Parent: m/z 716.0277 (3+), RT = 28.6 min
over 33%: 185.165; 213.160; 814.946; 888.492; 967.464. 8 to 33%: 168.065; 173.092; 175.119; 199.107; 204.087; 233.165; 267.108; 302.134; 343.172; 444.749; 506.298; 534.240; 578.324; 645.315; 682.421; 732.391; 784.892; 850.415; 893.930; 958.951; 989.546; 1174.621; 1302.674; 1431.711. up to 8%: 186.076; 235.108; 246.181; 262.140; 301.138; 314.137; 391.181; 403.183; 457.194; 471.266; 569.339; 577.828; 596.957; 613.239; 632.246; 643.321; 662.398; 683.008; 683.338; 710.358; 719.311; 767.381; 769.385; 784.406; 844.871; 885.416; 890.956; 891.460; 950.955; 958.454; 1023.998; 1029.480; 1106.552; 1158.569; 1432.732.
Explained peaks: 185.17 a2 | 199.11 internal-TP | 213.16 b2 | 235.11 internal-FS | 246.18 y2 | 267.11 internal-HE | 444.75 y7²⁺ | 506.30 y4 | 643.32 internal-PERPY | 645.32 y16³⁺ | 662.40 y5 | 683.01 y17³⁺ | 683.34 y17³⁺ 13C | 710.36 prec-NH3³⁺ | 784.89 y13²⁺ | 850.42 y14²⁺ | 885.42 y15-NH3²⁺ | 888.49 y7 | 893.93 y15²⁺ | 950.96 b16²⁺ | 958.45 y16-H2O²⁺ | 958.95 y16-NH3²⁺ | 967.46 y16²⁺ | 989.55 y8 | 1024.00 y17²⁺ | 1029.48 b9 | 1174.62 y10 | 1302.67 y11 | 1431.71 y12
Putative peptide: VLFSMHEQGQTPERPYVK (prob. 0.99)
Formula: C96H148N26O28S; Calculated mass: 2145.0677 Da; Matched intensity: 63%; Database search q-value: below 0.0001; From protein: DNA gyrase subunit A (gyrA, A0A0H3C8L4)

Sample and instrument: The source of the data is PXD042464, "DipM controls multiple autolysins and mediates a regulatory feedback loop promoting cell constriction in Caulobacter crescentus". The biological material was derived from Caulobacter vibrioides. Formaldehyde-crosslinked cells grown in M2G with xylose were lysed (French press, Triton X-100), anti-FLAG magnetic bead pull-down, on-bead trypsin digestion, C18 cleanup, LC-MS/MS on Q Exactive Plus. Recorded for this sample: strain: NA1000 derivative; material: cells; extract: anti-FLAG co-immunoprecipitation after formaldehyde crosslinking. Digestion: trypsin. Spectra were recorded on Q Exactive Plus using HCD fragmentation.